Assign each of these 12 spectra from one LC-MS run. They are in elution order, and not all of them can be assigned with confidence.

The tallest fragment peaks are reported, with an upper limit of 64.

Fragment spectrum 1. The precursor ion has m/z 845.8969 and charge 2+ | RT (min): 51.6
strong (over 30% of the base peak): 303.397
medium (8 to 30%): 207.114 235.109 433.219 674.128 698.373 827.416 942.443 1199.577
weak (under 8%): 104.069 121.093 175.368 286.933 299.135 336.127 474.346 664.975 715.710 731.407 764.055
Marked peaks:
| m/z | ion |
|---|---|
| 207.114 | a2 |
| 1199.577 | y11 |
| 942.443 | y8 |
| 698.373 | y6 |
| 235.109 | b2 |
| 827.416 | y7 |
| 433.219 | y4 |
Top candidate: SFEQGSLDEHKNGSR, probability 90%

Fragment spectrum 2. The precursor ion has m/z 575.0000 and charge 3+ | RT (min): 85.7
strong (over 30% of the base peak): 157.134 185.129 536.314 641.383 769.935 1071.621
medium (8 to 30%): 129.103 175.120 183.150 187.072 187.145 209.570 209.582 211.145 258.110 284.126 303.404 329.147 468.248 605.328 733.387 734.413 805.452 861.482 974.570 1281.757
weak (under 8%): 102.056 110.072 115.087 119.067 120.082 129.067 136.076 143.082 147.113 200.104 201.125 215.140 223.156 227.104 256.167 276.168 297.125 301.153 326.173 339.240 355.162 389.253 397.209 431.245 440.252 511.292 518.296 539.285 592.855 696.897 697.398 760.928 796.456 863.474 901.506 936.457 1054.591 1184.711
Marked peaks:
| m/z | ion |
|---|---|
| 1071.621 | y9 |
| 185.129 | b2 |
| 157.134 | a2 |
| 769.935 | y14 2+ |
| 536.314 | y9 2+ |
| 641.383 | y11 2+ |
| 805.452 | y15 2+ |
| 1281.757 | y11 |
| 183.150 | int PL-CO |
| 733.387 | y6 |
| 211.145 | int PL |
| 861.482 | y7 |
| 187.072 | int GE |
| 734.413 | y13 2+ |
| 605.328 | y5 |
| 284.126 | int GEP |
| 329.147 | int AAGE |
| 974.570 | y8 |
| 258.110 | int AGE |
| 187.145 | int IT-CO |
| 175.120 | y1 |
| 389.253 | y3 |
| 339.240 | int PLK |
| 227.104 | int EP |
| 115.087 | int AA-CO |
| 1184.711 | y10 |
| 129.067 | int AG |
| 355.162 | int AGEP |
| 102.056 | Imm-E |
| 200.104 | int AAG |
| 143.082 | int AA |
| 697.398 | y12-H2O 2+ isotope |
| 397.209 | int GEPL |
| 256.167 | b3 |
| 696.897 | y12-H2O 2+ |
| 1054.591 | y9-NH3 |
| 539.285 | b6 |
| 276.168 | y2 |
| 760.928 | y14-H2O 2+ |
| 592.855 | y10 2+ |
| 431.245 | y7 2+ |
| 518.296 | y4 |
| 511.292 | a6 |
| 215.140 | int IT |
Top candidate: IAAGEPLPLKQSEITR, probability 99%

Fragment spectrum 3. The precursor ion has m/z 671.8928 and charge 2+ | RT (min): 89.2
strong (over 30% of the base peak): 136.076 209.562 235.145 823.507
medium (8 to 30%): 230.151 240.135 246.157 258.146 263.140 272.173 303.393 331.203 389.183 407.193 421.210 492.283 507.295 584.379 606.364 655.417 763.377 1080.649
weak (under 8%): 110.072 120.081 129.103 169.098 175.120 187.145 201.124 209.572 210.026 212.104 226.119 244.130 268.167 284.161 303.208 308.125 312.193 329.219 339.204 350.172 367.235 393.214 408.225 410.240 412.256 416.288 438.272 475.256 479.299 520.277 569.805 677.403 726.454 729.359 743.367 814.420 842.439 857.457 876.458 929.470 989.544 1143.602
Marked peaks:
| m/z | ion |
|---|---|
| 823.507 | y9 |
| 136.076 | Imm-Y |
| 235.145 | a2 |
| 584.379 | y6 |
| 507.295 | int PAAPAV |
| 263.140 | b2 |
| 258.146 | int SGI |
| 492.283 | a5 |
| 1080.649 | y12 |
| 407.193 | b4 |
| 389.183 | b4-H2O |
| 240.135 | int PAA |
| 655.417 | y7 |
| 268.167 | int GIP |
| 367.235 | int PAVV |
| 438.272 | int PAVVA |
| 169.098 | int PA |
| 408.225 | int PAAPA |
| 129.103 | y1-H2O |
| 520.277 | b5 |
| 412.256 | y9 2+ |
| 339.204 | int GIPA |
| 350.172 | b3 |
| 726.454 | y8 |
| 416.288 | y4 |
| 226.119 | int VSG-H2O |
| 244.130 | int VSG |
| 201.124 | y2-NH3 |
Top candidate: YVSGIPAAPAVVAK, probability 99%
Likely co-fragmented peptide: RGAGTKENPNLIPSAFDAR, charge 3, m/z 672.02; its peaks: y1 175.120, y2 246.157, y7 763.377, b8 814.420, y8 876.458, y9 989.544

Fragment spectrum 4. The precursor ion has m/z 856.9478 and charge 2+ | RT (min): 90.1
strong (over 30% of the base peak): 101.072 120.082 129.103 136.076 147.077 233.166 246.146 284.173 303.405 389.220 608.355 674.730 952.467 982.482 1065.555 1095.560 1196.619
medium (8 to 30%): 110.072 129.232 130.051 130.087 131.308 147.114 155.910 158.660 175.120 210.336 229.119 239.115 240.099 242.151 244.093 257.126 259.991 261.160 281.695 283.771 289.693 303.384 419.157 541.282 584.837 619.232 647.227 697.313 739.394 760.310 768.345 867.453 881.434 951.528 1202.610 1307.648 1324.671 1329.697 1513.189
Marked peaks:
| m/z | ion |
|---|---|
| 608.355 | y5 |
| 101.072 | Imm-Q |
| 1196.619 | y10 |
| 129.103 | y1-H2O |
| 233.166 | a2 |
| 982.482 | y8 |
| 284.173 | y2 |
| 1095.560 | y9 |
| 120.082 | Imm-F |
| 389.220 | b3 |
| 110.072 | Imm-H |
| 739.394 | y6 |
| 867.453 | y7 |
| 261.160 | b2 |
| 1307.648 | y11-NH3 |
| 1324.671 | y11 |
| 147.114 | y1 |
| 130.087 | y1-NH3 |
Top candidate: FLQQTLDQMPVQHK, probability 99%

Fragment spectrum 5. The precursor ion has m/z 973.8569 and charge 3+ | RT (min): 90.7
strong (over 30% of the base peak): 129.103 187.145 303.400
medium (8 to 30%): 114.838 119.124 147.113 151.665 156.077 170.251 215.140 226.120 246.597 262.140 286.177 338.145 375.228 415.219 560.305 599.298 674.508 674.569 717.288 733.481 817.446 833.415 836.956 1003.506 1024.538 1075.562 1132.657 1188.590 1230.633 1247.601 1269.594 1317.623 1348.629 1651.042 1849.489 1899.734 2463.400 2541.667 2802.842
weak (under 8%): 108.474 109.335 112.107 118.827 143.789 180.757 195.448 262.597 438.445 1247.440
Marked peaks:
| m/z | ion |
|---|---|
| 187.145 | a2 |
| 129.103 | y1-H2O |
| 1188.590 | y12 |
| 215.140 | b2 |
| 415.219 | b4 |
| 147.113 | y1 |
| 1003.506 | y10 |
| 1317.623 | y13 |
| 560.305 | y5 |
| 286.177 | b3 |
| 1075.562 | y22 2+ |
| 226.120 | int PGA |
| 262.140 | y2 |
| 817.446 | y8 |
| 375.228 | y3 |
Top candidate: TIAELNKPGAPAPTLKENAGEASVANLDK, probability 90%

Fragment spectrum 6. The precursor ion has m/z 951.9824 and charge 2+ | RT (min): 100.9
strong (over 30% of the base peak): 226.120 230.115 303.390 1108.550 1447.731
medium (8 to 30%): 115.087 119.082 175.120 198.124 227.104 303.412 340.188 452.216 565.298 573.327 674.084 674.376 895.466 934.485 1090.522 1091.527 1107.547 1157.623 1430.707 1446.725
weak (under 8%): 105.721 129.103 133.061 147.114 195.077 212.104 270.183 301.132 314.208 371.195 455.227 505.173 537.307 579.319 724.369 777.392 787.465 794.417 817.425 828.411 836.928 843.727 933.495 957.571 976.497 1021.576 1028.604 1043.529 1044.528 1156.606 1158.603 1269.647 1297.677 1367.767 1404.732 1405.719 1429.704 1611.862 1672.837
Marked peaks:
| m/z | ion |
|---|---|
| 573.327 | y5 |
| 674.376 | y6 |
| 1157.623 | y11 |
| 1028.604 | y10 |
| 579.319 | y11 2+ |
| 957.571 | y9 |
| 129.103 | y1-H2O |
| 371.195 | b4 |
| 787.465 | y7 |
| 1404.732 | y13 |
| 147.114 | y1 |
Top candidate: AGLEQSC[Carbamidomethyl]EAGIITPSELK, probability 90%

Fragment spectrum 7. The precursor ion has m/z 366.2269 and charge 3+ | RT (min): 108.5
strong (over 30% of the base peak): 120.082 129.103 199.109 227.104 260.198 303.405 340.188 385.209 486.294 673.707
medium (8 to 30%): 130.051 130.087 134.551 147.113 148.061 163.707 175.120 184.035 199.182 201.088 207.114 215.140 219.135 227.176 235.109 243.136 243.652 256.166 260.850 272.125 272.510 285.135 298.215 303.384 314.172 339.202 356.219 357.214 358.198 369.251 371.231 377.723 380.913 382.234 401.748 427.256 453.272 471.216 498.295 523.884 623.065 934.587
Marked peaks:
| m/z | ion |
|---|---|
| 486.294 | y4 |
| 260.198 | y2 |
| 129.103 | y1-H2O |
| 340.188 | int IPE |
| 385.209 | int LEAA |
| 227.176 | b2 |
| 272.125 | int EAA |
| 130.087 | y1-NH3 |
| 147.113 | y1 |
| 256.166 | int AAI |
| 427.256 | b4 |
| 199.182 | a2 |
| 356.219 | b3 |
| 371.231 | y7 2+ |
| 314.172 | int LEA |
| 453.272 | int IPEL |
| 498.295 | b5 |
| 243.652 | y4 2+ |
Top candidate: LLEAAIPELK, probability 99%

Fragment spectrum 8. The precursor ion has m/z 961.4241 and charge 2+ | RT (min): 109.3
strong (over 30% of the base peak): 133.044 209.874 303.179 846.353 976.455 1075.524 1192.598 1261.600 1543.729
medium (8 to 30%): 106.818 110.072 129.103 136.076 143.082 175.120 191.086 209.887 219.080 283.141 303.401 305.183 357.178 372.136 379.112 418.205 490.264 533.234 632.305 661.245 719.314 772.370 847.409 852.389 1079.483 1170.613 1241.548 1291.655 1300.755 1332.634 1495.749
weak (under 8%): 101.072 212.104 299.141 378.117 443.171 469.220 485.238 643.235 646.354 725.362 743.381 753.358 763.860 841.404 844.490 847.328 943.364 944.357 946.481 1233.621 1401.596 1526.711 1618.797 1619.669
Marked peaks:
| m/z | ion |
|---|---|
| 303.179 | y2 |
| 133.044 | Imm-C(cam) |
| 1075.524 | y8 |
| 1261.600 | y9 |
| 976.455 | y7 |
| 1543.729 | y12 |
| 175.120 | y1 |
| 852.389 | y13 2+ |
| 719.314 | y5 |
| 772.370 | y12 2+ |
| 379.112 | b3 |
| 847.409 | y6 |
| 418.205 | y3 |
| 283.141 | int PNA |
| 533.234 | y4 |
| 661.245 | b6 |
| 1332.634 | y10 |
| 219.080 | b2 |
| 191.086 | a2 |
| 372.136 | int C[Carbamidomethyl]PN |
| 847.328 | b7 |
| 101.072 | Imm-Q |
| 443.171 | int C[Carbamidomethyl]PNA |
| 469.220 | int PNAW |
| 1619.669 | b13 |
| 212.104 | int PN |
| 763.860 | y12-NH3 2+ |
| 643.235 | b6-H2O |
| 1526.711 | y12-NH3 |
Top candidate: SMC[Carbamidomethyl]PNAWVEKWDDQR, probability 99%

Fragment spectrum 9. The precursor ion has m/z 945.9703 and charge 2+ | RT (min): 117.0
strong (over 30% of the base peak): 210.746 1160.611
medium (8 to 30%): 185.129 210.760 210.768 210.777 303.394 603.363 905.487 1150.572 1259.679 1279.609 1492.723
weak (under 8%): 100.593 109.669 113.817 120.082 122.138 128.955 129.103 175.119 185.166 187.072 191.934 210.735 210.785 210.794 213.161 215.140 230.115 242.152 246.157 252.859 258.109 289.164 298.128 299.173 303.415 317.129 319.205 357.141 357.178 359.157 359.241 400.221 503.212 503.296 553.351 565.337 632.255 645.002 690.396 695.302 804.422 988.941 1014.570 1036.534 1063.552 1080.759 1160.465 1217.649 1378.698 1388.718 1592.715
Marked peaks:
| m/z | ion |
|---|---|
| 1160.611 | y10 |
| 1259.679 | y11 |
| 1388.718 | y12 |
| 632.255 | b6 |
| 187.072 | b2 |
| 175.119 | y1 |
| 359.157 | int TQE |
| 1063.552 | y9 |
| 503.296 | y4 |
| 357.141 | b4-H2O |
| 357.178 | int QEV |
| 289.164 | y2 |
| 503.212 | b5 |
| 120.082 | Imm-F |
Top candidate: DASTQEVPGNFLETINR, probability 99%

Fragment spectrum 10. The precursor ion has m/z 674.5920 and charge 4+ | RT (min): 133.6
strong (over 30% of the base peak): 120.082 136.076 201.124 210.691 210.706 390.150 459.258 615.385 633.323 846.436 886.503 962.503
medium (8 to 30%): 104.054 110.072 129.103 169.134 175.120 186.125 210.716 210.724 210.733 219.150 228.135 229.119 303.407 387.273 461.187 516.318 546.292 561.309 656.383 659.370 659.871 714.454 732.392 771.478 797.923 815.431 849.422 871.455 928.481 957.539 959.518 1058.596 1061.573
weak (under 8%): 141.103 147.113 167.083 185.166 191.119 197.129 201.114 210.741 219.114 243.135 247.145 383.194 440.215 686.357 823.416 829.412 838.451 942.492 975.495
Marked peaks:
| m/z | ion |
|---|---|
| 201.124 | a2 |
| 120.082 | Imm-F |
| 136.076 | Imm-Y |
| 229.119 | b2 |
| 732.392 | y13-NH3 2+ |
| 175.120 | y1 |
| 110.072 | Imm-H |
| 928.481 | y17 2+ |
| 659.871 | y12 2+ isotope |
| 659.370 | y12 2+ |
| 656.383 | y6-NH3 |
| 797.923 | y15 2+ |
| 561.309 | y10 2+ |
| 871.455 | y16 2+ |
| 104.054 | Imm-M |
Top candidate: DIIETMHNFGGYPVVFSDTAGLRR, probability 90%

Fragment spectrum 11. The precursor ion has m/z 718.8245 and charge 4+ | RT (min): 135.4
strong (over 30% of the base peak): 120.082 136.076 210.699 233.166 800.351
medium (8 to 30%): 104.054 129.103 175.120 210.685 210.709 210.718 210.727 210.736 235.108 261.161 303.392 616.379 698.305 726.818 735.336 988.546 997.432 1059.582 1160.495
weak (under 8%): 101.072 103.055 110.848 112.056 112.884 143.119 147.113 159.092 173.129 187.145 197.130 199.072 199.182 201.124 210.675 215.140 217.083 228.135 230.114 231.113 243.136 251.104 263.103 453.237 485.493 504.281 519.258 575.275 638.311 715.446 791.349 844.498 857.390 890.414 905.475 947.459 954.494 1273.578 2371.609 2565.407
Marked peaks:
| m/z | ion |
|---|---|
| 120.082 | Imm-F |
| 136.076 | Imm-Y |
| 233.166 | int IF-CO |
| 800.351 | y13 2+ |
| 997.432 | b8 |
| 261.161 | int IF |
| 726.818 | y12 2+ |
| 1160.495 | b9 |
| 175.120 | y1 |
| 104.054 | Imm-M |
| 235.108 | int FS |
| 735.336 | b6 |
| 698.305 | y11 2+ |
| 263.103 | int DF |
| 575.275 | y9 2+ |
| 453.237 | y7 2+ |
| 101.072 | Imm-Q |
| 1273.578 | b10 |
| 215.140 | int EL-CO |
| 243.136 | int EL |
| 791.349 | y13-H2O 2+ |
| 217.083 | int SE |
| 905.475 | y7 |
| 199.072 | int SE-H2O |
| 519.258 | b4 |
Top candidate: KQDFSEFDYIFGMDEDNMSELRR, probability 90%

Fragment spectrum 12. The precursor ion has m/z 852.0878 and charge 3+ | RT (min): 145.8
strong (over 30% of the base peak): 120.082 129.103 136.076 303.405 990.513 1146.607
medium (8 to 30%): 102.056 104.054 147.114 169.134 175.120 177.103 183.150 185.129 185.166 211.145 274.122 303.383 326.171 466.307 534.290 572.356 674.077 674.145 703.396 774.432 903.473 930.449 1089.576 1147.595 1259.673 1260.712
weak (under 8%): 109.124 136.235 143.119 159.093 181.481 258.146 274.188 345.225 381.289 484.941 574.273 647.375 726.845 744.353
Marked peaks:
| m/z | ion |
|---|---|
| 990.513 | y9 |
| 1146.607 | y11 |
| 774.432 | y7 |
| 104.054 | Imm-M |
| 1089.576 | y10 |
| 175.120 | y1 |
| 703.396 | y6 |
| 903.473 | y8 |
| 1259.673 | y12 |
| 274.122 | b2 |
| 572.356 | y5 |
| 102.056 | Imm-E |
| 274.188 | y2 |
| 345.225 | y3 |
Top candidate: LC[Carbamidomethyl]NNM[Oxidation]MLAISMIGVSEAMNLAVR, probability 35% / LC[Carbamidomethyl]NNMM[Oxidation]LAISMIGVSEAMNLAVR, probability 35% / LC[Carbamidomethyl]NNMMLAISM[Oxidation]IGVSEAMNLAVR, probability 30%
The peaks do not settle the modification site.

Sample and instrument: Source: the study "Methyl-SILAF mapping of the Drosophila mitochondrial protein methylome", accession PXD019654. Sample species: Drosophila melanogaster. Digest: trypsin. Precursor fragmentation: HCD.